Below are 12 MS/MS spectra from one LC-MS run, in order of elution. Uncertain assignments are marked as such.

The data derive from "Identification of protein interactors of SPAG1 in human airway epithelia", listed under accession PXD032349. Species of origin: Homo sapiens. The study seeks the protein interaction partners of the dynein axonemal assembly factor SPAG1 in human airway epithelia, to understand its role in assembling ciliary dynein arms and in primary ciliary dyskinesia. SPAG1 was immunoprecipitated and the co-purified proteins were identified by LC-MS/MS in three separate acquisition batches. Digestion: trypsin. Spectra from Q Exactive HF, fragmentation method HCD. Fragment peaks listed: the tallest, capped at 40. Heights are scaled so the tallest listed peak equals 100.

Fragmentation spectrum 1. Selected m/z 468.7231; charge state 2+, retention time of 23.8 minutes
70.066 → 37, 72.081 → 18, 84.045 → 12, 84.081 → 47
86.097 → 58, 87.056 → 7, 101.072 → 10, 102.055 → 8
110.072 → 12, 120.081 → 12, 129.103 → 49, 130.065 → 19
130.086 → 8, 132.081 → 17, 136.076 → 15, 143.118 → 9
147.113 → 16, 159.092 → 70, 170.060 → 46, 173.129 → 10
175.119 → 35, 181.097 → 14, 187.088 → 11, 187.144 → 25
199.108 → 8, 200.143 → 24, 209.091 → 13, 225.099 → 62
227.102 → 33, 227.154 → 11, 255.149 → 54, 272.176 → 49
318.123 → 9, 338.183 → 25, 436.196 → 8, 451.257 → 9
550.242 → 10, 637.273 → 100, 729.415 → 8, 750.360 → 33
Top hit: WLSNTC(cam)R
Probability: 0.99
Precursor mass error: +3.5 ppm | Share of listed intensity explained: 37% | Observed mass: 935.432 Da | Residues whose order the peaks leave open: T5-C6
Peak identities:
  86.097 immonium L/I
  87.056 immonium N
  159.092 immonium W
  175.119 y1
  272.176 a2
  318.123 y2-NH3
  436.196 y3
  550.242 y4
  637.273 y5
  750.360 y6

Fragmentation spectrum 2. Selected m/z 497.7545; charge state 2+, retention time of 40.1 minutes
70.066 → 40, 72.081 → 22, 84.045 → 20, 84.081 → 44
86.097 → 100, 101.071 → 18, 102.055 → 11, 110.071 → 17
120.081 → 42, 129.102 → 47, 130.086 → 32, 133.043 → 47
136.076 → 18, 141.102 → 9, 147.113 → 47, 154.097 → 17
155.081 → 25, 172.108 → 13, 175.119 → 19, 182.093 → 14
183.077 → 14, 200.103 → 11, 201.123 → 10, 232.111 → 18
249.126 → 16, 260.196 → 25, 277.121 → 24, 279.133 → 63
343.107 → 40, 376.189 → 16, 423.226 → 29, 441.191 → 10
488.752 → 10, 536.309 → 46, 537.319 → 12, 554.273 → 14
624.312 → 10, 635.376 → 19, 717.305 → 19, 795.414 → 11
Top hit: QAC(cam)VLM(diox)IK
Probability: 0.90
Precursor mass error: -4.3 ppm | Share of listed intensity explained: 69% | Observed mass: 993.494 Da | Residues whose order the peaks leave open: Q1-A2
Peak identities:
  72.081 immonium V
  84.045 immonium Q-NH3
  84.081 immonium K-NH3
  86.097 immonium L/I
  101.071 a1
  129.102 y1-H2O
  130.086 y1-NH3
  133.043 immonium C(cam)
  147.113 y1
  172.108 a2
  182.093 b2-H2O
  183.077 b2-NH3
  200.103 b2
  249.126 LM(diox)-CO internal
  260.196 y2
  277.121 LM(diox) internal
  343.107 b3-NH3
  376.189 VLM(diox) internal
  423.226 y3
  441.191 b4-H2O
  488.752 precursor-H2O++
  536.309 y4
  554.273 b5-H2O
  635.376 y5
  717.305 b6-H2O
  795.414 y6

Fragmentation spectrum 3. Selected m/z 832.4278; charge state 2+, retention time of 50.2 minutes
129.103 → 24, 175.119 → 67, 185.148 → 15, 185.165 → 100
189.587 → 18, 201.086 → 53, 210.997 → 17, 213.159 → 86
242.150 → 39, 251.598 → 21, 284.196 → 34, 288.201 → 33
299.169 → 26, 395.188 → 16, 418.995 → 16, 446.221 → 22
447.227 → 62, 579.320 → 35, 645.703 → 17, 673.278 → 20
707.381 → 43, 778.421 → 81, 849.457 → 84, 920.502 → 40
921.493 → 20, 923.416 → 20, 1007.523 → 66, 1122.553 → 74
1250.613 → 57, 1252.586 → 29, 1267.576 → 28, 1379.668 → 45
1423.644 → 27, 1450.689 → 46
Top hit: VLAEQDSAAAQQYIR selected as M+1
Probability: 0.99
Share of listed intensity explained: 68% | Observed mass: 1662.841 Da (M+1 peak) | Residues whose order the peaks leave open: V1-L2, Q12-Y13
Peak identities:
  175.119 y1
  185.165 a2
  201.086 AE internal
  213.159 b2
  284.196 b3
  288.201 y2
  579.320 y4
  707.381 y5
  778.421 y6
  849.457 y7
  920.502 y8
  1007.523 y9
  1122.553 y10
  1250.613 y11
  1379.668 y12
  1450.689 y13

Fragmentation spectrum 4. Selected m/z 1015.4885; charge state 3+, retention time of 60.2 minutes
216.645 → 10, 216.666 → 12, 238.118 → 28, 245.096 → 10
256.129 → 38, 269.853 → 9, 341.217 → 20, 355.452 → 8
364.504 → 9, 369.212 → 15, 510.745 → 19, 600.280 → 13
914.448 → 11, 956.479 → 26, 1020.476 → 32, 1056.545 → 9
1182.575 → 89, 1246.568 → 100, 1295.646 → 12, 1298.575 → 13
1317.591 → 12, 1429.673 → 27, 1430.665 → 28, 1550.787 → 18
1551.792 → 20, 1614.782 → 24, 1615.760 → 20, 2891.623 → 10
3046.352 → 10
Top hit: KDC(cam)PVSNINNSSIPSALPEPM(ox)TASEAAAR selected as M+1
Probability: 0.60
Observed mass: 3043.444 Da (M+1 peak)
Peak identities:
  238.118 PSA-H2O internal
  256.129 PSA internal
  369.212 IPSA internal
  510.745 y10++
  600.280 b5
  914.448 b8
  956.479 y10-CH4SO
  1020.476 y10
  1182.575 y12-CH4SO
  1246.568 y12
  1298.575 b12-H2O
  1429.673 b13
  1430.665 b13 M+1
  1550.787 y16-CH4SO
  1551.792 y16-CH4SO M+1
  1614.782 y16

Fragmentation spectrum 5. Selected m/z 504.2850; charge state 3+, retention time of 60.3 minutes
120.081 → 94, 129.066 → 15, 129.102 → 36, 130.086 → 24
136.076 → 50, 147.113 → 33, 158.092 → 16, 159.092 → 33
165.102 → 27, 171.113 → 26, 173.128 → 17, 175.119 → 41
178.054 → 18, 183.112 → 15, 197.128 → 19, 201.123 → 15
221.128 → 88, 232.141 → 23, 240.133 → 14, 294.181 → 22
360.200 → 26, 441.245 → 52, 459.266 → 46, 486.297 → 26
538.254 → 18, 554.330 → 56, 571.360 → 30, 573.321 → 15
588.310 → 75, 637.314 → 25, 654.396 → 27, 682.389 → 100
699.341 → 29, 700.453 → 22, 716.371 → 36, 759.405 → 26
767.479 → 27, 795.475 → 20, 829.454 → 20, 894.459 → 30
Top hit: (ac)-RLELQLQEVQGR
Probability: 0.85
Precursor mass error: +4.5 ppm | Share of listed intensity explained: 51% | Observed mass: 1509.833 Da | Residues whose order the peaks leave open: R1-E3
Peak identities:
  158.092 y1-NH3
  175.119 y1
  221.128 b3++
  232.141 y2
  360.200 y3
  441.245 b3
  459.266 y4
  554.330 b4
  588.310 y5
  654.396 a5
  682.389 b5
  699.341 y6-NH3
  716.371 y6
  767.479 a6
  795.475 b6
  829.454 y7

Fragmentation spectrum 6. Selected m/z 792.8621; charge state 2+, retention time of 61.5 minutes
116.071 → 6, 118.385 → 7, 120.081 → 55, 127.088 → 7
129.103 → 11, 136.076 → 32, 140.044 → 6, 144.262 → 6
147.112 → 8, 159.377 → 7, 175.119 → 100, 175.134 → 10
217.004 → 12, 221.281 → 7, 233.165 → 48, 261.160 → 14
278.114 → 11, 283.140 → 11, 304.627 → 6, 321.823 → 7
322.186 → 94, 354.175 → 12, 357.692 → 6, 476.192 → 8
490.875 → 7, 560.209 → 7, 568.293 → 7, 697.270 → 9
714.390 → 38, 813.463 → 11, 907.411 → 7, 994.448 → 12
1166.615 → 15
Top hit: FLNDTSLPHSC(triox)FR
Probability: 0.85
Precursor mass error: +3.7 ppm | Share of listed intensity explained: 58% | Observed mass: 1583.710 Da | Residues whose order the peaks leave open: F1-L2, N3-T5, L7-P8, S10-C11
Peak identities:
  120.081 immonium F
  175.119 y1
  233.165 a2
  261.160 b2
  322.186 y2
  560.209 y4
  697.270 y5
  907.411 y7
  994.448 y8

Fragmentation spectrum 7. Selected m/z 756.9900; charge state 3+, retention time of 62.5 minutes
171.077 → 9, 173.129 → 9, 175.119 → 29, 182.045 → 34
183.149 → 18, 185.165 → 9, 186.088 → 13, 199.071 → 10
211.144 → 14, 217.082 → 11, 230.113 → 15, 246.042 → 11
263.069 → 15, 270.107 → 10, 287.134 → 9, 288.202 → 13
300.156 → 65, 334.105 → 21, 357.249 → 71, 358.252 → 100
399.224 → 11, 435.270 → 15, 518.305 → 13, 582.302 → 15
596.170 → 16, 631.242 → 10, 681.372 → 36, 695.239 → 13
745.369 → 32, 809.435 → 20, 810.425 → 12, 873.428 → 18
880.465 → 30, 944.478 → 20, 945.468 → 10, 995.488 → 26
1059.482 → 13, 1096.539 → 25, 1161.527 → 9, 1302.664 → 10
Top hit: DMGEM(diox)VTQGQTDAQYM(ox)FLR
Probability: 0.55
Other contenders: DM(diox)GEMVTQGQTDAQYM(ox)FLR - 0.30
Observed mass: 2267.948 Da
Peak identities, taking the likeliest candidate:
  175.119 y1
  287.134 TQG internal
  288.202 y2
  435.270 y3
  518.305 y4-CH4SO
  582.302 y4
  596.170 b5
  681.372 y5-CH4SO
  695.239 b6
  745.369 y5
  873.428 y6
  880.465 y7-CH4SO
  944.478 y7
  995.488 y8-CH4SO
  1059.482 y8
  1096.539 y9-CH4SO

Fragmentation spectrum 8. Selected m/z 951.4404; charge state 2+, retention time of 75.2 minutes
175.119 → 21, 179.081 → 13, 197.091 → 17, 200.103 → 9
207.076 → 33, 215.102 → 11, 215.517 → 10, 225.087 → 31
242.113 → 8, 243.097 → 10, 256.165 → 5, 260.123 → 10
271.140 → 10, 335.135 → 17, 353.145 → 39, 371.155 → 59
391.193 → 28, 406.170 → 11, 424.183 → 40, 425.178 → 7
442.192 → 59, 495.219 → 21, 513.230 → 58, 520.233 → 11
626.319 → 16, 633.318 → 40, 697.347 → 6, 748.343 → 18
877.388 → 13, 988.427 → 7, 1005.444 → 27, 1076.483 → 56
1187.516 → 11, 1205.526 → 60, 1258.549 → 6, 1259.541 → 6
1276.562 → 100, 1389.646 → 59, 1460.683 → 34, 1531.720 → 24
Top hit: (ac)-EAQAALAEAQEDLESER
Probability: 0.85
Precursor mass error: +0.6 ppm | Share of listed intensity explained: 88% | Observed mass: 1900.866 Da | Residues whose order the peaks leave open: E1-A2, S15-E16
Peak identities:
  175.119 y1
  200.103 AQ internal
  215.102 a2
  225.087 b2-H2O
  243.097 b2
  256.165 AAL internal
  271.140 AQA internal
  353.145 b3-H2O
  371.155 b3
  391.193 y3
  424.183 b4-H2O
  442.192 b4
  495.219 b5-H2O
  513.230 b5
  520.233 y4
  626.319 b6
  633.318 y5
  697.347 b7
  748.343 y6
  877.388 y7
  988.427 y8-NH3
  1005.444 y8
  1076.483 y9
  1187.516 y10-H2O
  1205.526 y10
  1258.549 y11-H2O
  1259.541 y11-NH3
  1276.562 y11
  1389.646 y12
  1460.683 y13
  1531.720 y14

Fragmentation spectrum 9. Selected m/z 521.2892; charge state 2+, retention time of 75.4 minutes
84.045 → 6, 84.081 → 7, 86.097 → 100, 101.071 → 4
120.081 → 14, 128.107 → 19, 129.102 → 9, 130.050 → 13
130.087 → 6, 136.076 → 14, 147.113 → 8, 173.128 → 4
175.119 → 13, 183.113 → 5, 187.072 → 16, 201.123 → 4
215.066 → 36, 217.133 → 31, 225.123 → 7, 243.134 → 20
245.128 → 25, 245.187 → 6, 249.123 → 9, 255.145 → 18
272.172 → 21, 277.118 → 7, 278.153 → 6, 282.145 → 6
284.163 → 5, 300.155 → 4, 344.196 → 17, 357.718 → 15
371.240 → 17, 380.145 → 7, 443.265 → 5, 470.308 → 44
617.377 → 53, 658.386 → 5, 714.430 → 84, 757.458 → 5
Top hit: (ac)-GDLPFVVPR
Probability: 0.85
Precursor mass error: -1.6 ppm | Share of listed intensity explained: 74% | Observed mass: 1040.564 Da | Residues whose order the peaks leave open: G1-D2
Peak identities:
  86.097 immonium L/I
  120.081 immonium F
  175.119 y1
  187.072 a2
  215.066 b2
  217.133 PF-CO internal
  245.128 PF internal
  255.145 y2-NH3
  272.172 y2
  300.155 a3
  344.196 PFV internal
  357.718 y6++
  371.240 y3
  443.265 PFVV internal
  470.308 y4
  617.377 y5
  714.430 y6

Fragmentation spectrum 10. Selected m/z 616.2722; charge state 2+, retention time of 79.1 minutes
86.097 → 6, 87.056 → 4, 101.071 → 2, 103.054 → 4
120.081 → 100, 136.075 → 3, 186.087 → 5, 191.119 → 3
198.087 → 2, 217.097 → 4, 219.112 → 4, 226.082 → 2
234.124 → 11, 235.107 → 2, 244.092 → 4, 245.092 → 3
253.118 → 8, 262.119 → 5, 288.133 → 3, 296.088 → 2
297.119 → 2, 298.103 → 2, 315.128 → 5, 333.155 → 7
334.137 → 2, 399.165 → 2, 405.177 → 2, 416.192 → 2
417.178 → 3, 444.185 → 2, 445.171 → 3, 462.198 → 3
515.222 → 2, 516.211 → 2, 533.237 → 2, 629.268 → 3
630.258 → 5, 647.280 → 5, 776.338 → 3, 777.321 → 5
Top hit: QDAFANFANFS
Probability: 0.99
Precursor mass error: -0.6 ppm | Share of listed intensity explained: 86% | Observed mass: 1230.530 Da | Residues whose order the peaks leave open: Q1-D2, F7-N9, F10-S11
Peak identities:
  87.056 immonium N
  101.071 a1
  120.081 immonium F
  186.087 AN internal
  191.119 AF-CO internal
  219.112 AF internal
  226.082 b2-H2O
  234.124 NF-CO internal
  235.107 y2-H2O
  244.092 b2
  253.118 y2
  262.119 NF internal
  297.119 b3-H2O
  298.103 b3-NH3
  315.128 b3
  333.155 FAN internal
  334.137 DAF internal
  405.177 DAFA internal
  444.185 b4-H2O
  445.171 b4-NH3
  462.198 b4
  515.222 b5-H2O
  516.211 b5-NH3
  533.237 b5
  629.268 b6-H2O
  630.258 b6-NH3
  647.280 b6
  776.338 b7-H2O
  777.321 b7-NH3

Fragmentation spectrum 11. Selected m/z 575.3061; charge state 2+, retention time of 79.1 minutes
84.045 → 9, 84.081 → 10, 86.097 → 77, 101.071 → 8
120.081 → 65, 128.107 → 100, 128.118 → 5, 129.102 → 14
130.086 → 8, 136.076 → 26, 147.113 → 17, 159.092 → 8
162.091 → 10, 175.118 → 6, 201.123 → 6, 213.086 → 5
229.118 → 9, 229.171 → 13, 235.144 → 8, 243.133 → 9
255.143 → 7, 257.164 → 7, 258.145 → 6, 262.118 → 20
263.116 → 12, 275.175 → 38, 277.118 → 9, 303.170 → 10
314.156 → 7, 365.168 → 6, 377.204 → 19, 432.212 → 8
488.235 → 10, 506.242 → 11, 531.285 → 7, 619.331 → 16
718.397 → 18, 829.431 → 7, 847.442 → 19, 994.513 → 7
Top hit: (ac)-LFEVIETEK
Probability: 0.85
Precursor mass error: +1.0 ppm | Share of listed intensity explained: 77% | Observed mass: 1148.598 Da | Residues whose order the peaks leave open: T7-E8
Peak identities:
  84.045 immonium E-H2O
  84.081 immonium K-NH3
  86.097 immonium L/I
  120.081 immonium F
  128.107 a1
  129.102 y1-H2O
  130.086 y1-NH3
  147.113 y1
  201.123 EV-CO internal
  229.118 EV internal
  243.133 IE internal
  258.145 y2-H2O
  275.175 a2
  277.118 FE internal
  303.170 b2
  377.204 y3
  432.212 b3
  488.235 y4-H2O
  506.242 y4
  531.285 b4
  619.331 y5
  718.397 y6
  829.431 y7-H2O
  847.442 y7
  994.513 y8

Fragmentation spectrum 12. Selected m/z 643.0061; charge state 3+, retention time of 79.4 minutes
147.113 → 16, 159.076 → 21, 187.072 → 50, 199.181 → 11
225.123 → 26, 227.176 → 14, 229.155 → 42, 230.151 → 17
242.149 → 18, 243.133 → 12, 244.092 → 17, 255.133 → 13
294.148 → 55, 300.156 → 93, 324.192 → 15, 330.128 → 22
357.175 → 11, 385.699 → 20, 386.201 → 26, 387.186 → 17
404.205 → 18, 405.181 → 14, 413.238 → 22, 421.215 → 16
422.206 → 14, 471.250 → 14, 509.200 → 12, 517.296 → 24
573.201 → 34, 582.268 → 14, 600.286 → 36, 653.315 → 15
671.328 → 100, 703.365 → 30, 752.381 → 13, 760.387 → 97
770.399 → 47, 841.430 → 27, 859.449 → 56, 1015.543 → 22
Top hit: (ac)-LSVEEAVAAGVVGGEIQEK
Probability: 0.85
Precursor mass error: +1.0 ppm | Share of listed intensity explained: 74% | Observed mass: 1925.996 Da | Residues whose order the peaks leave open: L1-S2, V3-E4, G10-V11, G14-E15, I16-E18
Peak identities:
  147.113 y1
  159.076 GE-CO internal
  187.072 GE internal
  225.123 b2-H2O
  242.149 IQ internal
  243.133 b2
  244.092 GGE internal
  300.156 EAV internal
  324.192 b3-H2O
  330.128 EEA internal
  357.175 GGEI internal
  386.201 y3-H2O
  387.186 y3-NH3
  471.250 b4
  517.296 y4
  582.268 b5-H2O
  600.286 b5
  653.315 b6-H2O
  671.328 b6
  703.365 y6
  752.381 b7-H2O
  760.387 y7
  770.399 b7
  841.430 b8
  859.449 y8
  1015.543 y10